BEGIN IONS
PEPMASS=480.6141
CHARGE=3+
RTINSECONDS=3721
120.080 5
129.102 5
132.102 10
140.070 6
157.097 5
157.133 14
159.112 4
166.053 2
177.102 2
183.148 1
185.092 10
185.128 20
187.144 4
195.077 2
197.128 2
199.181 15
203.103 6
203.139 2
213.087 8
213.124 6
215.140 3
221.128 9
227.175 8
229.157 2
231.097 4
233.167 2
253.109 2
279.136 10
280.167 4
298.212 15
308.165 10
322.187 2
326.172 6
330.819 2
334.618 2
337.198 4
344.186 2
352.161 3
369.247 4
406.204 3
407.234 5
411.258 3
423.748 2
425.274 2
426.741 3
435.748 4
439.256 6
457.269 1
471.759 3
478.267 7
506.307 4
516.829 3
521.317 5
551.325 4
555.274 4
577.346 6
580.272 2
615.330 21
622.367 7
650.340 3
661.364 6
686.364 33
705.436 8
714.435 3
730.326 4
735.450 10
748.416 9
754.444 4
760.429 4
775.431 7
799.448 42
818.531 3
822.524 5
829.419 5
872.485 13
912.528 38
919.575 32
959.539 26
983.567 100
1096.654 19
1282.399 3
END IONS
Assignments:
y1+ +L	132.102
y2+ +M(+15.99)	279.136
y3+ +K	407.234
y4+ +A	478.267
y5+ +H	615.330
y5++	308.165
y6+ +A	686.364
y7+ +L	799.448
y8+ +L	912.528
y9+ +A	983.567
y10+ +I	1096.654
b2+ +ET	231.097
b3+ +L	344.186
b4+ +I	457.269
y2-CH4SO+	215.140
y5-CH4SO+	551.325
y6-CH4SO+	622.367
y7-CH4SO+	735.450
y9-CH4SO+	919.575
b2-H2O+	213.087
b3-H2O+	326.172
b4-H2O+	439.256
a2+	203.103
internal IA-CO	157.133
internal IA	185.128
internal LI-CO	199.181
internal LI	227.175
internal LIA	298.212
internal LAH	322.187
internal HAK	337.198
internal ALLA	369.247
Putative IDs:
1. ETLIALLAHAKM(+15.99)L (99%)
Precursor mass error: -0.9 ppm
Explained intensity: 67%
Bonds covered: 11 of 12
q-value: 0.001
Organism: Homo sapiens

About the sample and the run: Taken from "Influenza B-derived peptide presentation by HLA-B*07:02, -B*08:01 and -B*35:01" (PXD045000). Sample origin: Homo sapiens. The peptides under study were measured in the absence of a protease digestion step. Instrument used: Q Exactive.